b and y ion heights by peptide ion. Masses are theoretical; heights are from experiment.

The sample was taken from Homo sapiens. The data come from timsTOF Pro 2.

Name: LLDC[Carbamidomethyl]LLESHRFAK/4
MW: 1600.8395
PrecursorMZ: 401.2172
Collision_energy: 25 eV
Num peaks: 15
227.175 70 b2
329.693 48 y5 2+
342.202 39 b3
437.730 100 y7 2+
494.272 41 y8 2+
521.319 59 y4
550.814 44 y9 2+
615.317 65 b5
658.378 24 y5
688.343 69 y11 2+
728.374 32 b12 2+
728.401 27 b6
745.410 54 y6
874.453 36 y7
987.537 50 y8

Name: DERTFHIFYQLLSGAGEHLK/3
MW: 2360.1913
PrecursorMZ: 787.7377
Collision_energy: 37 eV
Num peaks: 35
260.197 51 y2
393.680 66 b6 2+
397.256 25 y3
450.222 54 b7 2+
512.793 36 y10 2+
523.756 53 b8 2+
526.298 34 y4
583.320 56 y5
605.288 41 b9 2+
649.294 44 b5
654.357 23 y6
669.317 82 b10 2+
711.378 38 y7
725.859 100 b11 2+
782.401 58 b12 2+
786.353 24 b6
788.430 42 y14 2+
798.410 77 y8
825.917 36 b13 2+
854.428 52 b14 2+
856.960 33 y15 2+
889.947 27 b15 2+
899.437 64 b7
911.495 48 y9
918.457 39 b16 2+
930.494 37 y16 2+
982.979 39 b17 2+
1024.579 57 y10
1046.505 24 b8
1108.050 44 b19 2+
1152.637 13 y11
1209.569 30 b9
1315.700 35 y12
1450.711 15 b11
1462.769 28 y13

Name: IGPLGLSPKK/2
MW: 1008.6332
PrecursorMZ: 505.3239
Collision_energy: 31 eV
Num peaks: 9
372.261 38 y3
381.250 35 b4
438.271 20 b5
459.293 37 y4
572.377 19 y5
629.398 100 y6
742.482 39 y7
839.535 28 y8
896.556 36 y9

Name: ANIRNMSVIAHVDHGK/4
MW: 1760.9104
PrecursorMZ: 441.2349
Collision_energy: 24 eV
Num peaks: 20
341.193 39 y3
346.677 100 y6 2+
438.738 62 y8 2+
443.732 32 b8 2+
455.272 18 b4
456.220 24 y4
488.272 37 y9 2+
500.274 25 b9 2+
531.788 53 y10 2+
555.289 27 y5
569.315 33 b5
597.308 48 y11 2+
692.347 17 y6
700.356 20 b6
711.370 24 b13 2+
763.385 23 y7
787.388 11 b7
876.469 22 y8
886.456 14 b8
999.540 13 b9

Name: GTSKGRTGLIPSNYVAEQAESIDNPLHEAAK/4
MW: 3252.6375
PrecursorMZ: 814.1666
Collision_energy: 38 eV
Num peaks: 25
418.230 40 y4
486.285 100 b10 2+
534.812 47 b11 2+
555.289 34 y5
597.809 52 y11 2+
716.881 93 b14 2+
745.395 55 b8
765.425 57 y7
766.415 44 b15 2+
858.479 27 b9
861.918 40 y16 2+
866.455 51 b17 2+
879.468 44 y8
911.453 58 y17 2+
930.484 59 b18 2+
971.563 40 b10
994.495 29 y9
1050.006 49 y19 2+
1155.648 43 b12
1194.611 37 y11
1269.691 33 b13
1323.654 5 y12
1334.167 5 y25 2+
1394.691 42 y13
1504.775 22 y28 2+